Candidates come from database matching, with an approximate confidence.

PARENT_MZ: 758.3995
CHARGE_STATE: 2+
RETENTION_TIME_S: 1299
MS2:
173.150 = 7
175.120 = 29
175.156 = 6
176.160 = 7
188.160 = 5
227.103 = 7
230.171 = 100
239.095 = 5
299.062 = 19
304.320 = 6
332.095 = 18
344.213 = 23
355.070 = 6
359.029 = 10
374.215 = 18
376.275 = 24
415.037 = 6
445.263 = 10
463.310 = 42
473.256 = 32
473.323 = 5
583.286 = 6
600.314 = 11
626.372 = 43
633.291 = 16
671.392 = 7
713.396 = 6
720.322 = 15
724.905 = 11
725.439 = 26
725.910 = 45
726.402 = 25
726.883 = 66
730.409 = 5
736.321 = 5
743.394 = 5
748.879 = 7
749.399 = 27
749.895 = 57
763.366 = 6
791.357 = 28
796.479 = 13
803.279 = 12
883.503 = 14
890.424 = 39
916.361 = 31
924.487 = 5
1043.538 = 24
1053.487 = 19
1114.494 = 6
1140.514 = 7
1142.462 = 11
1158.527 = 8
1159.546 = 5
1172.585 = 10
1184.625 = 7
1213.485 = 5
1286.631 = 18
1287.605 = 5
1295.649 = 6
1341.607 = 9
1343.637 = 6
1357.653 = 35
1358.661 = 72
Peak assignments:
  376.28 y1 +K[TMT6plex]
  463.31 y2 +S
  626.37 y3 +Y
  725.44 y4 +V
  796.48 y5 +A
  883.50 y6 +S
  1043.54 y7 +C[Carbamidomethyl]
  1172.59 y8 +E
  344.21 b1 +[TMT6plex]-N
  473.26 b2 +E
  633.29 b3 +C[Carbamidomethyl]
  720.32 b4 +S
  791.36 b5 +A
  890.42 b6 +V
  1053.49 b7 +Y
  1140.51 b8 +S
  445.26 a2
  763.37 a5
  749.40 precursor-H2O^2
  230.17 intact tag
Candidates, best first:
1. [TMT6plex]-NEC[Carbamidomethyl]SAVYSK[TMT6plex] (99%)
Molecular formula: C59[13C]8H108N14[15N]2O21S
Monoisotopic mass: 1514.7805 Da
Share of listed intensity explained: 45%
Cleavages seen: 8 of 8
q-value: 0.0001
Species: Rattus norvegicus
Measured neutral mass: 1514.784 Da
Residues the ladder does not order: none

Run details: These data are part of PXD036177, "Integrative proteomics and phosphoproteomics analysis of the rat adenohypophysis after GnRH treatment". The sample was sourced from Rattus norvegicus. Protein digestion was performed with trypsin. The fragmentation method was HCD, and the measurements were made on Q Exactive HF.